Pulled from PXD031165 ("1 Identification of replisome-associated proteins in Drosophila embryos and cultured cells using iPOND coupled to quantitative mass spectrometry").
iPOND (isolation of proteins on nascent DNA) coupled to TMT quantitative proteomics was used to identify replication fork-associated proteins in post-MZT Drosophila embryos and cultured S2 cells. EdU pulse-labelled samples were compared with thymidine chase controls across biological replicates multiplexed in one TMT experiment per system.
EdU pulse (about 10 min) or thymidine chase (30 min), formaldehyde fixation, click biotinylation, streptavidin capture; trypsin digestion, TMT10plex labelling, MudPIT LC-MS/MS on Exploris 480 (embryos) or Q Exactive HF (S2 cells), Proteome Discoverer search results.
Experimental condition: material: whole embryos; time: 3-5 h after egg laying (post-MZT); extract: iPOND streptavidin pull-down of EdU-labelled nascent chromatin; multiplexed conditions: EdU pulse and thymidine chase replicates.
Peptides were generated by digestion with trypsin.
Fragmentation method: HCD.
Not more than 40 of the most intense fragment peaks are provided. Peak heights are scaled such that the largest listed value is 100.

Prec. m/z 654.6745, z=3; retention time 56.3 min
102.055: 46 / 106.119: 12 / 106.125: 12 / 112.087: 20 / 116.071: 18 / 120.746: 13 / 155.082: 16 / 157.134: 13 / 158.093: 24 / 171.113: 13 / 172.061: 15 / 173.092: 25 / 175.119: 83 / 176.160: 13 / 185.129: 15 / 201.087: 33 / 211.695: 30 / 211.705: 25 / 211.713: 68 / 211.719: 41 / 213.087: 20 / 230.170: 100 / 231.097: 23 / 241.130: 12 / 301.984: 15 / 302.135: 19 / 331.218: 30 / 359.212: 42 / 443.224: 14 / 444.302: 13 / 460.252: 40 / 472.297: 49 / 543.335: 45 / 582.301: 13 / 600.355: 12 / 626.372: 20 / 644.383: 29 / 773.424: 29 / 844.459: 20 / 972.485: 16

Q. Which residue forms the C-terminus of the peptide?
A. Arginine, written R.

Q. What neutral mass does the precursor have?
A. It comes to 1961.002 Da, via (m/z − 1.00728) × 3.

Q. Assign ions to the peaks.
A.
- 175.119: y1 +R
- 460.252: y4 +PTS
- 359.212: b1 +[TMT6plex]-E
- 472.297: b2 +L
- 543.335: b3 +A
- 644.383: b4 +T
- 773.424: b5 +E
- 844.459: b6 +A
- 158.093: y1-NH3
- 443.224: y4-NH3
- 972.485: y9-NH3
- 626.372: b4-H2O
- 331.218: a1
- 444.302: a2
- 155.082: AT-H2O internal
- 157.134: LA-CO internal
- 173.092: AT internal
- 185.129: LA internal
- 201.087: EA internal
- 213.087: TE-H2O internal
- 231.097: TE internal
- 302.135: ATE internal
- 102.055: imm(E)
- 112.087: imm(R-NH3)
- 230.170: cleaved tag

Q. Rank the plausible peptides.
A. [TMT6plex]-ELATEAETNGTRPTSR - near certain, 99%

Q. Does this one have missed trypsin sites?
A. The peptide contains none.

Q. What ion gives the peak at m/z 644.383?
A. That peak, m/z 644.383, is b4: the first 4 residues (ELAT), charge 1+.

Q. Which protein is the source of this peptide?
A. Uncharacterized protein CG4951 (CG4951, A1A708), residues 138 to 153.